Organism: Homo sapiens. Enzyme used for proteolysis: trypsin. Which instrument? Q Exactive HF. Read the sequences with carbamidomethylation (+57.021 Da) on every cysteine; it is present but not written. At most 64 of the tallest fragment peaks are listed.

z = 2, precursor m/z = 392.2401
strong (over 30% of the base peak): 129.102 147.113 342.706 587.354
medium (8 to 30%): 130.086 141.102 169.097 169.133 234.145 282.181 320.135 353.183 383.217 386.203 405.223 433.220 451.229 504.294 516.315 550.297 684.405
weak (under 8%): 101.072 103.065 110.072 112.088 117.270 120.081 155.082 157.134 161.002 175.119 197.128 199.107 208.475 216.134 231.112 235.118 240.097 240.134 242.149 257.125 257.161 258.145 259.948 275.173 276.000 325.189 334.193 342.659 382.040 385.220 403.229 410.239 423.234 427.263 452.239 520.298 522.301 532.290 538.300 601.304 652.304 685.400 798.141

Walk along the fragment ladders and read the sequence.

Neutral precursor mass: 782.466 Da, from m/z 392.2401 at charge 2+.

The y ions, taken from the C-terminus, build up from water plus a proton (19.018):
y1 147.113: +128.095 = K
y2 275.173: +128.060 = Q
y3 403.229: +128.056 = Q
y4 516.315: +113.086 = L/I
y5 587.354: +71.039 = A
y6 684.405: +97.051 = P
Mass difference, last y ion to MH+: 99.07 = V

Sequence matched: VPAIQQK (theoretical mass 782.465 Da). Caveat: nothing in these steps tells L from I.

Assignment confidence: 99%
Explained peaks: {"imm. Q": 101.072, "y1-H2O": 129.102, "y1-NH3": 130.086, "int PA-CO": 141.102, "y1": 147.113, "int PA": 169.097, "a2": 169.133, "b2": 197.128, "int IQ": 242.149, "int QQ": 257.125, "y2-H2O": 257.161, "y2-NH3": 258.145, "y2": 275.173, "int PAI": 282.181, "y6-NH3^2+": 334.193, "y6^2+": 342.706, "y3-H2O": 385.220, "y3-NH3": 386.203, "y3": 403.229, "int PAIQ": 410.239, "y4": 516.315, "int PAIQQ": 538.300, "y5": 587.354, "y6": 684.405}